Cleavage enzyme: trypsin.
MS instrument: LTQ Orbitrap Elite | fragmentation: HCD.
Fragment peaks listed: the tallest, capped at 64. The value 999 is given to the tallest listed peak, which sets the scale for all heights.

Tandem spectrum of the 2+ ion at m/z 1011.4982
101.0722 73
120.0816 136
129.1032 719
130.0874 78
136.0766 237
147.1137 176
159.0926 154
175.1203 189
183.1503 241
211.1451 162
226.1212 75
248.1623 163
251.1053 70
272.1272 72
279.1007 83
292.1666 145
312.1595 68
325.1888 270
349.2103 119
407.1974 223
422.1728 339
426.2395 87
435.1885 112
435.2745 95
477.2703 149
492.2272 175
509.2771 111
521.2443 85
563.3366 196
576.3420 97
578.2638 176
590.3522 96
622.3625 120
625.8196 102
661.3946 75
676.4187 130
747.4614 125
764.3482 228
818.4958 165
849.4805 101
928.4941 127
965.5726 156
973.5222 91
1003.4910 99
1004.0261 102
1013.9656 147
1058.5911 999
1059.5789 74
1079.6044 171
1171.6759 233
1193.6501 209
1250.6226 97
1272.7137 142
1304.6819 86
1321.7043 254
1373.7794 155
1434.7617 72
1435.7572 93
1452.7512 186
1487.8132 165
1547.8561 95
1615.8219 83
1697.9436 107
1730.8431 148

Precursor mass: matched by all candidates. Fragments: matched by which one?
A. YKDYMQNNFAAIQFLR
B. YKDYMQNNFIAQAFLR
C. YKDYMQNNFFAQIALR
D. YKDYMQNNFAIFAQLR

Answer: A
In terms of matched b and y ions, the counts are 15 for A, 12 for B, 11 for C and 12 for D.

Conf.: probable, 90%
Assignments: 101.0722: imm(Q), 120.0816: imm(F), 136.0766: imm(Y), 175.1203: y1, 292.1666: b2, 407.1974: b3, 435.2745: y3, 563.3366: y4, 676.4187: y5, 747.4614: y6, 818.4958: y7, 965.5726: y8, 1079.6044: y9, 1193.6501: y10, 1304.6819: y11-NH3, 1321.7043: y11, 1452.7512: y12, 1615.8219: y13, 1730.8431: y14